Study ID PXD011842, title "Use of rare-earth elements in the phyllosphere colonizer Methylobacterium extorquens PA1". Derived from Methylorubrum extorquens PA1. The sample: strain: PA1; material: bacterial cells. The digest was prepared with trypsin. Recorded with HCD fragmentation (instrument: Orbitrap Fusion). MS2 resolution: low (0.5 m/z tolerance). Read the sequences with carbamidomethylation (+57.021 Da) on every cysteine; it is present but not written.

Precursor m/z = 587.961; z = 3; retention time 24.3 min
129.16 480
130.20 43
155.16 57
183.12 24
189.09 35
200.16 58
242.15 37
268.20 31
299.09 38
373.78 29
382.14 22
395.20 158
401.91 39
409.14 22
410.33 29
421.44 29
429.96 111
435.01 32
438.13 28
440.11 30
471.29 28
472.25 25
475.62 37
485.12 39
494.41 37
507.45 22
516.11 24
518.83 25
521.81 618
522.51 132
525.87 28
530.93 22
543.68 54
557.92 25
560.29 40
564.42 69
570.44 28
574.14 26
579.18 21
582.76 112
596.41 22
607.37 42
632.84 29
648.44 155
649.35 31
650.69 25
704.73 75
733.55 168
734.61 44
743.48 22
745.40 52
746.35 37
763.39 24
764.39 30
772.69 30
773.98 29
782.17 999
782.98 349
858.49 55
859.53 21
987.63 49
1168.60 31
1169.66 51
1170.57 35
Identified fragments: y(3)+ +YGR = 395.20; y(5)+ +PD = 607.37; y(6)+ +R = 763.39; y(9)++ +GTD = 518.83; y(10)++ +Q = 582.76; y(11)++ +M = 648.44; y(13)++ +GI = 733.55; y(14)++ +P = 782.17; y(14)+++ = 521.81; b(2)+ +AK = 200.16; y(6)-H2O+ = 745.40; b(2)-NH3+ = 183.12
Best match: AKPGIMQGTDRPDYGR
Estimated probability: 99%
Mods: none | Elemental formula: C74H120N24O24S | Calculated mass: 1760.8628 Da | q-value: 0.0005 | Species: Methylorubrum extorquens | Neutral mass: 1760.861 Da | Order taken from the database: A1-K2, G4-I5, G8-D10, P12-D13, Y14-R16